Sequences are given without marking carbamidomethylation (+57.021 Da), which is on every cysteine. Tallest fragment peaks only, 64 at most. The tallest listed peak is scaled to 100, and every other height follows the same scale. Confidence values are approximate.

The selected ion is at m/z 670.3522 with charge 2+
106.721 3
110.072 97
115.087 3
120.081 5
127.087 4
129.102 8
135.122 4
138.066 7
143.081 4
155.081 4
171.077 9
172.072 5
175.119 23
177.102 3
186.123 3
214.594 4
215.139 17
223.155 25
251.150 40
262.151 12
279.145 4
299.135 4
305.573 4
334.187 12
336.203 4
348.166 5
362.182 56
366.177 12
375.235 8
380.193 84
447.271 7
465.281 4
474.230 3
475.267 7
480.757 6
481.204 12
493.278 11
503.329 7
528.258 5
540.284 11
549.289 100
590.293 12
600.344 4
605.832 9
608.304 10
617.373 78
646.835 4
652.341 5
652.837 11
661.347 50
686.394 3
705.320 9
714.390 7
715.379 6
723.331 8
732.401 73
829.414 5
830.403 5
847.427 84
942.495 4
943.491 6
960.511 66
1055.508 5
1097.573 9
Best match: ELHLDN[Deamidated]NKLSR - 99%
Molecular formula: C56H94N18O20
Theoretical neutral mass: 1338.6892 Da
Bond coverage: 10 of 10
Neutral mass: 1338.690 Da
Residues the ladder does not order: none
Annotated peaks: 110.072 [imm H]; 175.119 [y1]; 215.139 [a2]; 223.155 [int(LH-CO)]; 251.150 [int(LH)]; 262.151 [y2]; 362.182 [b3-H2O]; 366.177 [int(HLD)]; 375.235 [y3]; 380.193 [b3]; 465.281 [a4]; 474.230 [b8-H2O++]; 475.267 [b4-H2O]; 480.757 [y8++]; 481.204 [int(HLDN[Deamidated])]; 493.278 [b4]; 503.329 [y4]; 540.284 [y9-H2O++]; 549.289 [y9++]; 590.293 [b5-H2O]; 600.344 [y5-NH3]; 605.832 [y10++]; 608.304 [b5]; 617.373 [y5]; 661.347 [p-H2O++]; 705.320 [b6-H2O]; 714.390 [y6-H2O]; 715.379 [y6-NH3]; 723.331 [b6]; 732.401 [y6]; 829.414 [y7-H2O]; 830.403 [y7-NH3]; 847.427 [y7]; 942.495 [y8-H2O]; 943.491 [y8-NH3]; 960.511 [y8]; 1097.573 [y9]

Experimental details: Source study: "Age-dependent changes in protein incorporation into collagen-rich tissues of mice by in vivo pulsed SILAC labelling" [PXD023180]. The sample was taken from Mus musculus. Sample details: treatment: pulsed SILAC heavy lysine diet. Protein cleavage by trypsin. Fragmentation = HCD.